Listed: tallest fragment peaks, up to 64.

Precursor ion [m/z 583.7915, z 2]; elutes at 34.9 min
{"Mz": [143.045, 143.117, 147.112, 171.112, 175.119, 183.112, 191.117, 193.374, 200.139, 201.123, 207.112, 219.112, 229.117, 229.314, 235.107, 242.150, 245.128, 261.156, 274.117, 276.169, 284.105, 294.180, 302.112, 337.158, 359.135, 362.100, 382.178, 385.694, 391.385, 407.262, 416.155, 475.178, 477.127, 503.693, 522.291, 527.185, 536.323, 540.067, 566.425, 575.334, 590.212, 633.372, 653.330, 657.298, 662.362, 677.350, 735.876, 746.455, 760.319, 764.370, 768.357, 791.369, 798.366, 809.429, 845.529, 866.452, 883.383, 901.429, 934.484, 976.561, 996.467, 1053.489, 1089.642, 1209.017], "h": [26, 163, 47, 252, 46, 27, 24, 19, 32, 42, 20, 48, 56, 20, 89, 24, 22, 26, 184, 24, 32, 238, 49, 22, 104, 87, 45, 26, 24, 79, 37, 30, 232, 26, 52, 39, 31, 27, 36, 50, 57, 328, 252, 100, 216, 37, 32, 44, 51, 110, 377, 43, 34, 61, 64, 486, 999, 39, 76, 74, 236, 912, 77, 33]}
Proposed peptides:
1. LGIDDMDIFK | 99%
Elemental formula: C52H83N11O17S
Theoretical neutral mass: 1165.5689 Da
Matched intensity: 57%
Backbone bonds with an ion: 9 of 9
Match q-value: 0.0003
Measured neutral mass: 1165.568 Da
Order not fixed by the main ion series: none
Assignments: 883.383 = y7 | 1053.489 = y9 | 768.357 = y6 | 171.112 = b2 | 653.330 = y5 | 294.180 = y2 | 996.467 = y8 | 477.127 = int. DDMD | 143.117 = a2 | 362.100 = int. DDM | 407.262 = y3 | 229.117 = int. ID | 522.291 = y4 | 760.319 = b7 | 147.112 = y1 | 201.123 = int. ID-CO | 276.169 = y2-H2O

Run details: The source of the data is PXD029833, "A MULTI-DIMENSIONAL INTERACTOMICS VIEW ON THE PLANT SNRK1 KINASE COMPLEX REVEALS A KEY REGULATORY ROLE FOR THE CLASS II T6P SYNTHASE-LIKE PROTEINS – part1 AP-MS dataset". The sample was obtained from Arabidopsis thaliana. Enzyme used for proteolysis: trypsin.